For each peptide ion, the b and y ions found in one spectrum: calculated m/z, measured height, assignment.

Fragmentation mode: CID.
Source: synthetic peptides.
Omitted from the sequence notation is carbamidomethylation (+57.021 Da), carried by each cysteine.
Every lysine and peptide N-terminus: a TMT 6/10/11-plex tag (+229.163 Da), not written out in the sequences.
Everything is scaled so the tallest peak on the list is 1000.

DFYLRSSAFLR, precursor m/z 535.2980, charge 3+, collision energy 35
ion 630.348: 1000 y10++
ion 658.845: 550 b9++
ion 715.388: 370 b10++
ion 345.197: 330 b1
ion 680.373: 330 y6
ion 655.329: 300 b3
ion 462.761: 250 b5++
ion 585.311: 250 b8++
ion 492.266: 160 b2
ion 593.341: 130 y5
ion 506.309: 120 y4
ion 175.119: 110 y1
ion 768.413: 90 b4
ion 435.271: 60 y3
ion 475.283: 40 y8++
ion 253.658: 30 y4++
ion 418.741: 30 y7++
ion 288.203: 20 y2
ion 549.793: 20 b7++
ion 556.814: 20 y9++
ion 1316.684: 20 b9

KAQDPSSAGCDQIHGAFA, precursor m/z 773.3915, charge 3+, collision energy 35
ion 451.279: 1000 b4++
ion 908.967: 390 b13++
ion 852.425: 360 b12++
ion 743.383: 280 y7
ion 788.396: 200 b11++
ion 1417.616: 150 y14
ion 901.551: 100 b4
ion 502.241: 70 y5
ion 622.356: 70 b8++
ion 730.882: 50 b10++
ion 393.766: 40 b3++
ion 650.867: 40 b9++
ion 977.496: 40 b14++
ion 586.837: 30 b7++
ion 587.428: 30 b1
ion 709.312: 30 y14++
ion 329.736: 20 b2++
ion 543.321: 20 b6++
ion 615.325: 20 y6
ion 658.465: 20 b2
ion 786.524: 20 b3
ion 1075.463: 20 y10
ion 499.805: 10 b5++
ion 573.753: 10 y11++

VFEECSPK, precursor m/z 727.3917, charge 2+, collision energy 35
ion 1125.545: 1000 y7
ion 473.328: 840 y2
ion 605.350: 650 b3
ion 849.434: 560 y5
ion 981.455: 480 b6
ion 329.239: 470 b1
ion 978.476: 380 y6
ion 894.423: 320 b5
ion 476.307: 290 b2
ion 560.361: 260 y3
ion 734.392: 250 b4
ion 376.276: 230 y1
ion 720.391: 210 y4
ion 1078.508: 30 b7

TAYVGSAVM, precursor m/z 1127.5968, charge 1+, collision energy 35
ion 978.546: 1000 b8
ion 879.477: 630 b7
ion 664.387: 280 b4
ion 808.440: 260 b6
ion 565.318: 250 b3
ion 721.408: 130 b5
ion 402.255: 70 b2
ion 331.218: 20 b1

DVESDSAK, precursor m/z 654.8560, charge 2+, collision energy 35
ion 534.345: 1000 y3
ion 775.367: 730 b5
ion 573.308: 300 b3
ion 345.197: 270 b1
ion 736.404: 260 y5
ion 865.446: 200 y6
ion 964.515: 200 y7
ion 376.276: 190 y1
ion 444.266: 90 b2
ion 482.761: 90 y7++
ion 862.399: 80 b6
ion 933.436: 70 b7
ion 447.313: 60 y2
ion 649.372: 60 y4
ion 660.340: 20 b4
ion 433.227: 10 y6++

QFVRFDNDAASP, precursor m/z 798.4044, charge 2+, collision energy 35
ion 740.873: 1000 b11++
ion 626.320: 560 b8++
ion 697.357: 410 b10++
ion 511.785: 200 b6++
ion 661.838: 160 b9++
ion 1022.562: 60 b6
ion 1393.706: 50 b10
ion 604.366: 30 b3
ion 1238.580: 30 y11
ion 358.229: 20 b1
ion 505.297: 20 b2
ion 568.806: 20 b7++
ion 689.274: 20 y7
ion 760.467: 20 b4
ion 1322.669: 20 b9
ion 1480.738: 20 b11
ion 992.443: 10 y9
ion 1091.512: 10 y10
ion 1251.632: 10 b8

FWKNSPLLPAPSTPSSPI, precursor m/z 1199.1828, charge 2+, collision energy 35
ion 1444.872: 1000 b8
ion 953.494: 490 y10
ion 1612.962: 430 b10
ion 785.404: 260 y8
ion 806.984: 200 b10++
ion 949.551: 200 b13++
ion 1331.788: 200 b7
ion 1085.109: 150 b16++
ion 1121.651: 150 b5
ion 500.271: 120 y5
ion 1066.578: 110 y11
ion 1898.094: 100 b13
ion 1034.619: 70 b4
ion 1041.593: 70 b15++
ion 899.027: 60 b12++
ion 1276.715: 60 y13
ion 601.319: 30 y6
ion 771.466: 30 b9++
ion 918.027: 30 y16++
ion 920.576: 30 b3
ion 1797.046: 30 b12
ion 856.441: 20 y9
ion 1541.924: 20 b9
ion 1133.635: 10 b17++
ion 1363.747: 10 y14

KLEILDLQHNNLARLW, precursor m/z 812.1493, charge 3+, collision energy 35
ion 706.450: 1000 b8++
ion 585.879: 620 b6++
ion 1023.548: 320 y8
ion 886.489: 260 y7
ion 774.979: 250 b9++
ion 415.281: 220 b3++
ion 700.512: 220 b2
ion 1170.750: 190 b6
ion 642.421: 180 b7++
ion 772.446: 160 y6
ion 829.555: 130 b3
ion 1264.691: 120 y10
ion 528.365: 110 b5++
ion 945.564: 110 b12++
ion 512.278: 100 y8++
ion 632.849: 100 y10++
ion 924.510: 100 y15++
ion 471.823: 90 b4++
ion 545.319: 90 y4
ion 889.022: 90 b11++
ion 1151.607: 80 y9
ion 1411.892: 80 b8
ion 587.428: 70 b1
ion 658.404: 70 y5
ion 981.083: 70 b13++
ion 1115.675: 70 b15++
ion 474.282: 60 y3
ion 832.001: 60 b10++
ion 942.639: 50 b4
ion 1055.723: 50 b5
ion 1283.834: 50 b7
ion 1379.718: 50 y11
ion 746.905: 40 y12++
ion 803.447: 40 y13++
ion 1059.133: 40 b14++
ion 576.307: 30 y9++
ion 690.363: 30 y11++
ion 294.218: 20 b1++
ion 318.181: 20 y2
ion 350.760: 20 b2++
ion 1492.802: 20 y12
ion 386.727: 10 y6++
ion 867.968: 10 y14++

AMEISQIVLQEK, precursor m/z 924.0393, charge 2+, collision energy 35
ion 845.529: 1000 y5
ion 561.290: 924 b3
ion 746.461: 879 y4
ion 1173.704: 727 y8
ion 1002.549: 667 b7
ion 889.465: 621 b6
ion 1101.618: 606 b8
ion 674.374: 576 b4
ion 633.377: 561 y3
ion 958.613: 424 y6
ion 1214.702: 424 b9
ion 1286.788: 364 y9
ion 376.276: 348 y1
ion 505.318: 318 y2
ion 761.406: 273 b5
ion 432.248: 242 b2
ion 1086.672: 197 y7
ion 301.207: 182 b1
ion 1342.760: 182 b10
ion 1415.831: 182 y10
ion 1471.803: 167 b11
ion 1546.871: 121 y11
ion 773.939: 76 y11++
ion 587.356: 61 y8++
ion 643.898: 45 y9++

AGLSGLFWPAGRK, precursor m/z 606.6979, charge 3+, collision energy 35
ion 875.519: 1000 b7
ion 759.443: 853 y12++
ion 730.932: 809 y11++
ion 757.488: 721 y5
ion 728.450: 662 b6
ion 471.313: 632 b3
ion 376.276: 515 y1
ion 674.390: 456 y10++
ion 379.248: 412 y5++
ion 721.909: 397 b12++
ion 472.287: 382 y6++
ion 589.398: 279 y3
ion 615.366: 250 b5
ion 1061.598: 250 b8
ion 630.874: 191 y9++
ion 358.229: 162 b2
ion 545.822: 147 y7++
ion 558.345: 147 b4
ion 943.568: 147 y6
ion 301.207: 132 b1
ion 1090.636: 88 y7
ion 660.435: 59 y4
ion 532.377: 44 y2
ion 266.692: 29 y2++
ion 295.203: 29 y3++
ion 330.721: 29 y4++
ion 1286.709: 29 b11
ion 188.642: 15 y1++
ion 1203.720: 15 y8
ion 1347.773: 15 y10

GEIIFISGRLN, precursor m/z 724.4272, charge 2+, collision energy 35
ion 601.858: 1000 b9++
ion 789.471: 410 b5
ion 902.555: 380 b6
ion 658.400: 350 b10++
ion 642.402: 340 b4
ion 529.318: 300 b3
ion 416.234: 250 b2
ion 806.452: 170 y7
ion 919.536: 160 y8
ion 1032.620: 150 y9
ion 659.383: 110 y6
ion 546.299: 90 y5
ion 989.587: 80 b7
ion 287.192: 30 b1
ion 1161.663: 30 y10
ion 459.267: 20 y4
ion 1046.608: 20 b8
ion 1202.709: 20 b9
ion 581.335: 10 y10++

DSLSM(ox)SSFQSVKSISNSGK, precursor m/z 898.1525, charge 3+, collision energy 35
ion 866.413: 1000 b6
ion 834.488: 750 y6
ion 870.506: 750 y12++
ion 721.404: 500 y5
ion 732.943: 500 y10++
ion 886.469: 500 b12++
ion 1174.630: 500 y18++
ion 639.893: 250 y8++
ion 921.520: 250 y7
ion 929.985: 250 b13++
ion 986.527: 250 b14++